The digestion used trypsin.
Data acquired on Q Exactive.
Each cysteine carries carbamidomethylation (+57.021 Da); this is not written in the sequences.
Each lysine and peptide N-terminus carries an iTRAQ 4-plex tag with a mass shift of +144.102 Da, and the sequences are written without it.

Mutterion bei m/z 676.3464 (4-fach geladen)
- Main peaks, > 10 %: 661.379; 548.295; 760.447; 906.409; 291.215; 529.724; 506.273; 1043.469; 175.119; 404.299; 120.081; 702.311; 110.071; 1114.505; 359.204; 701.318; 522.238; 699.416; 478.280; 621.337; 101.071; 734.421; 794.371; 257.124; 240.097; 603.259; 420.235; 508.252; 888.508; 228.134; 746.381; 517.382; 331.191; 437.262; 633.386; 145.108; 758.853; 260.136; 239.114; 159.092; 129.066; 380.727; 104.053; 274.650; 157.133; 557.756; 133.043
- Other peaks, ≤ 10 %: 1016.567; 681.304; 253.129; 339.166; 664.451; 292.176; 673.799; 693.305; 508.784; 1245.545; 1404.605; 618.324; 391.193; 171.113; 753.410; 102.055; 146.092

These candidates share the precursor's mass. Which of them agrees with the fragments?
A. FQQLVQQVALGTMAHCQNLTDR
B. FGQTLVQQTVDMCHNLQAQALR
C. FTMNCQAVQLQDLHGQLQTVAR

Option A. The b and y ion matches total 21 for A, 2 for B and 2 for C.

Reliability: 99%
Assigned peaks:
| m/z | ion |
|---|---|
| 661.379 | b4 |
| 548.295 | b3 |
| 760.447 | b5 |
| 906.409 | y7 |
| 1043.469 | y8 |
| 175.119 | y1 |
| 120.081 | Imm-F |
| 702.311 | y12 2+ |
| 110.071 | Imm-H |
| 1114.505 | y9 |
| 522.238 | y8 2+ |
| 101.071 | Imm-Q |
| 794.371 | y14 2+ |
| 257.124 | internal QQ |
| 420.235 | b2 |
| 888.508 | b6 |
| 228.134 | internal VQ |
| 746.381 | y6 |
| 633.386 | a4 |
| 145.108 | cleaved tag |
| 758.853 | y13 2+ |
| 104.053 | Imm-M |
| 557.756 | y9 2+ |
| 133.043 | Imm-C(cam) |
| 1016.567 | b7 |
| 292.176 | b1 |
| 673.799 | y11 2+ |
| 693.305 | y12-H2O 2+ |
| 1245.545 | y10 |
| 618.324 | y5 |
| 391.193 | y3 |
| 171.113 | internal VA |